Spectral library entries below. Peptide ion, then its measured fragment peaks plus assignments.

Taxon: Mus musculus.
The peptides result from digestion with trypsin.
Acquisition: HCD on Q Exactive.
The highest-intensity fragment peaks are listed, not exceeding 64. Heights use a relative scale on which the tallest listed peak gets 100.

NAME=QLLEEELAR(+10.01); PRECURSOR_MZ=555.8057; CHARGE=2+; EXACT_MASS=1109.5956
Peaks
peak 86.097 / 100 imm L/I,
peak 869.457 / 41 y7,
peak 196.144 / 41,
peak 756.374 / 36 y6,
peak 627.332 / 31 y5,
peak 214.155 / 29 a2,
peak 197.128 / 27,
peak 224.139 / 22 b2-H2O,
peak 185.127 / 21 y1,
peak 498.290 / 18 y4,
peak 129.102 / 17,
peak 84.045 / 14 imm E-H2O,
peak 738.364 / 14 y6-H2O,
peak 110.071 / 14,
peak 369.247 / 13 y3,
peak 243.133 / 13 int(LE),
peak 546.799 / 13 precursor-H2O 2+,
peak 159.076 / 12,
peak 84.081 / 12,
peak 258.144 / 12,
peak 102.055 / 12 imm E,
peak 242.149 / 10 b2,
peak 256.164 / 10 y2,
peak 215.138 / 10 int(LE-CO),
peak 147.113 / 9,
peak 187.071 / 9,
peak 143.117 / 9,
peak 101.071 / 8 a1,
peak 83.061 / 8,
peak 130.086 / 7,
peak 129.066 / 7,
peak 338.206 / 7 b3-NH3,
peak 136.075 / 6,
peak 225.123 / 6 b2-NH3,
peak 316.115 / 6,
peak 141.066 / 6,
peak 294.118 / 6,
peak 537.260 / 5,
peak 120.081 / 5,
peak 175.118 / 5,
peak 609.318 / 5 y5-H2O,
peak 337.221 / 5 b3-H2O,
peak 178.053 / 4,
peak 259.091 / 4 int(EE),
peak 169.133 / 4,
peak 387.149 / 4,
peak 351.223 / 4,
peak 201.122 / 4,
peak 169.097 / 4,
peak 210.025 / 4,
peak 370.124 / 3,
peak 372.176 / 3 int(LEE),
peak 982.532 / 3,
peak 238.140 / 3,
peak 390.196 / 3,
peak 185.164 / 3,
peak 241.082 / 3 int(EE-H2O),
peak 97.000 / 3,
peak 721.359 / 3,
peak 87.056 / 3,
peak 167.103 / 3,
peak 355.233 / 3 b3,
peak 755.369 / 3,
peak 724.346 / 3 b6-H2O
$$$$
Confidence: confident

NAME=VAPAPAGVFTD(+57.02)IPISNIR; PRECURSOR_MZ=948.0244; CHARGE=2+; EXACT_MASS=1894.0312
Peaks
peak 699.414 / 100 y6,
peak 1233.665 / 91 y10 isotope,
peak 169.097 / 81 int(AP),
peak 1557.845 / 80 y14 isotope,
peak 1232.663 / 76 y10,
peak 141.102 / 55 int(AP-CO),
peak 297.191 / 50,
peak 1085.594 / 48 y9,
peak 226.118 / 46 int(PAG),
peak 325.186 / 44 int(PAGV),
peak 1556.843 / 43 y14,
peak 1389.756 / 42 y12 isotope,
peak 268.165 / 34 b3,
peak 1388.753 / 28 y12,
peak 984.547 / 26 y8,
peak 779.426 / 18,
peak 1460.790 / 17 y13 isotope,
peak 1332.732 / 16 y11 isotope,
peak 812.499 / 15 y7,
peak 175.119 / 13 y1,
peak 240.134 / 13 int(APA),
peak 394.207 / 13 int(PAPAG),
peak 489.278 / 13 y4,
peak 472.255 / 12 y4-NH3,
peak 1628.879 / 12 y15 isotope,
peak 171.113 / 11 b2,
peak 1459.790 / 11 y13,
peak 337.187 / 11 int(APAP),
peak 1331.729 / 11 y11,
peak 444.261 / 10,
peak 266.149 / 10 int(PAP),
peak 493.277 / 9 int(PAPAGV),
peak 339.202 / 9 b4,
peak 143.118 / 9 a2,
peak 465.284 / 9,
peak 778.928 / 9 y14 2+,
peak 682.390 / 8 y6-NH3,
peak 311.207 / 8 a4,
peak 1725.933 / 7,
peak 1627.884 / 6 y15,
peak 858.435 / 6,
peak 396.224 / 6,
peak 745.350 / 6,
peak 421.172 / 6 int(FTD(+57.02)),
peak 309.192 / 6,
peak 368.229 / 5,
peak 288.203 / 5 y2,
peak 727.340 / 5,
peak 137.076 / 5,
peak 297.156 / 5 int(APAG),
peak 1215.643 / 5 y10-NH3,
peak 555.290 / 5,
peak 1539.829 / 4 y14-NH3,
peak 136.964 / 4,
peak 173.098 / 4,
peak 403.159 / 4 int(FTD(+57.02)-H2O),
peak 402.244 / 4 y3,
peak 640.341 / 4,
peak 770.412 / 4 y14-NH3 2+,
peak 197.128 / 4,
peak 564.316 / 4 b7,
peak 228.134 / 3 int(NI),
peak 366.215 / 3,
peak 830.441 / 3
$$$$
Confidence: probable

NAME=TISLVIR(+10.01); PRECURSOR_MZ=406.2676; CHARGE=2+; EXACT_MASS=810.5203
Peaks
peak 187.144 / 100 a2,
peak 86.097 / 45 imm L/I,
peak 597.395 / 45 y5,
peak 101.071 / 16,
peak 185.127 / 14 y1,
peak 185.164 / 13 int(LV-CO),
peak 72.081 / 11 imm V,
peak 201.123 / 9 int(IS),
peak 74.061 / 9 a1,
peak 89.060 / 8,
peak 215.138 / 8 b2,
peak 280.187 / 6,
peak 397.280 / 6 y3,
peak 300.191 / 6 int(SLV),
peak 173.128 / 5 int(IS-CO),
peak 73.029 / 5,
peak 143.117 / 4,
peak 142.123 / 4,
peak 147.113 / 4,
peak 84.045 / 4,
peak 68.966 / 4,
peak 213.160 / 4 int(LV),
peak 120.081 / 4,
peak 133.086 / 4,
peak 70.066 / 4,
peak 87.045 / 3,
peak 510.363 / 3 y4,
peak 129.102 / 3,
peak 298.211 / 2 y2,
peak 66.378 / 2,
peak 97.003 / 2,
peak 204.123 / 2,
peak 662.395 / 2,
peak 223.063 / 2,
peak 58.066 / 2,
peak 355.234 / 2,
peak 84.081 / 2,
peak 167.104 / 2,
peak 246.181 / 2,
peak 379.255 / 2,
peak 242.149 / 2,
peak 596.395 / 2,
peak 169.133 / 2,
peak 103.076 / 2,
peak 59.050 / 2,
peak 85.011 / 2,
peak 86.092 / 2,
peak 600.409 / 2,
peak 583.381 / 2,
peak 130.086 / 1,
peak 210.025 / 1,
peak 618.370 / 1,
peak 579.382 / 1 y5-H2O,
peak 468.281 / 1,
peak 129.052 / 1,
peak 149.023 / 1,
peak 175.096 / 1,
peak 228.134 / 1,
peak 424.251 / 1,
peak 341.217 / 1,
peak 359.265 / 1,
peak 197.128 / 1 b2-H2O,
peak 177.112 / 1,
peak 159.110 / 1
$$$$
Confidence: confident

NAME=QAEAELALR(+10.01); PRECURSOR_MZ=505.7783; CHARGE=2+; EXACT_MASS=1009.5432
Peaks
peak 72.082 / 100,
peak 86.097 / 97 imm L/I,
peak 482.332 / 51 y4,
peak 102.055 / 49 imm E,
peak 155.081 / 49,
peak 185.127 / 47 y1,
peak 182.092 / 43 b2-H2O,
peak 84.045 / 43 imm E-H2O,
peak 154.097 / 38,
peak 312.118 / 38 b3-NH3,
peak 682.413 / 37 y6,
peak 811.456 / 35 y7,
peak 369.249 / 32 y3,
peak 129.102 / 32,
peak 611.375 / 32 y5,
peak 173.128 / 32,
peak 201.087 / 30 int(AE),
peak 183.076 / 30 b2-NH3,
peak 496.773 / 29 precursor-H2O 2+,
peak 101.071 / 27 a1,
peak 70.066 / 26,
peak 171.112 / 24,
peak 84.081 / 23,
peak 173.092 / 23 int(AE-CO),
peak 143.118 / 22,
peak 136.076 / 21,
peak 172.107 / 20 a2,
peak 210.025 / 19,
peak 175.119 / 19,
peak 472.287 / 17,
peak 201.123 / 16,
peak 178.053 / 16,
peak 87.045 / 15,
peak 110.072 / 14,
peak 298.210 / 13 y2,
peak 200.103 / 12 b2,
peak 130.086 / 12,
peak 87.056 / 12,
peak 120.081 / 12,
peak 672.406 / 12,
peak 83.061 / 11,
peak 270.126 / 11,
peak 147.113 / 11,
peak 187.107 / 11,
peak 311.134 / 11 b3-H2O,
peak 171.149 / 11,
peak 130.050 / 10,
peak 74.061 / 10,
peak 272.169 / 9,
peak 280.186 / 9,
peak 89.060 / 9,
peak 270.154 / 9,
peak 175.054 / 8,
peak 593.361 / 8 y5-H2O,
peak 195.149 / 8,
peak 284.124 / 8,
peak 97.001 / 8,
peak 882.486 / 8 y8,
peak 793.440 / 7 y7-H2O,
peak 255.146 / 7,
peak 383.156 / 7 b4-NH3,
peak 632.371 / 7,
peak 167.103 / 7,
peak 218.149 / 7
$$$$
Confidence: confident

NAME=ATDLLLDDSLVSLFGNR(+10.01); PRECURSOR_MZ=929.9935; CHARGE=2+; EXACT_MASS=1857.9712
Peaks
peak 1345.698 / 100 y12,
peak 1232.618 / 98 y11,
peak 288.119 / 90 b3,
peak 703.377 / 65 y6,
peak 270.108 / 63 b3-H2O,
peak 1002.554 / 58 y9,
peak 802.446 / 48 y7,
peak 401.203 / 48 b4,
peak 1233.598 / 43,
peak 356.187 / 37 y3,
peak 1117.576 / 36 y10,
peak 1458.796 / 36 y13,
peak 373.209 / 34 a4,
peak 503.259 / 29 y4,
peak 1347.702 / 24,
peak 185.128 / 24 y1,
peak 330.166 / 23 int(TDL),
peak 342.203 / 20 int(DLL),
peak 1118.596 / 20,
peak 915.528 / 20 y8,
peak 201.123 / 19 int(SL),
peak 229.118 / 18 int(DL),
peak 155.081 / 18 b2-H2O,
peak 469.270 / 18,
peak 486.291 / 18 a5,
peak 514.286 / 17 b5,
peak 199.180 / 17 int(LL-CO),
peak 227.176 / 17 int(LL),
peak 496.273 / 15 b5-H2O,
peak 616.350 / 14 y5,
peak 383.194 / 14 b4-H2O,
peak 1215.588 / 13 y11-NH3,
peak 136.076 / 12,
peak 1459.765 / 12,
peak 1234.617 / 11,
peak 217.082 / 11 int(TD),
peak 617.336 / 11,
peak 485.239 / 11,
peak 338.167 / 11,
peak 173.092 / 11 b2,
peak 1240.214 / 9,
peak 312.155 / 9 int(TDL-H2O),
peak 685.352 / 8,
peak 241.014 / 8,
peak 403.211 / 7,
peak 417.197 / 7,
peak 167.408 / 7
$$$$
Confidence: confident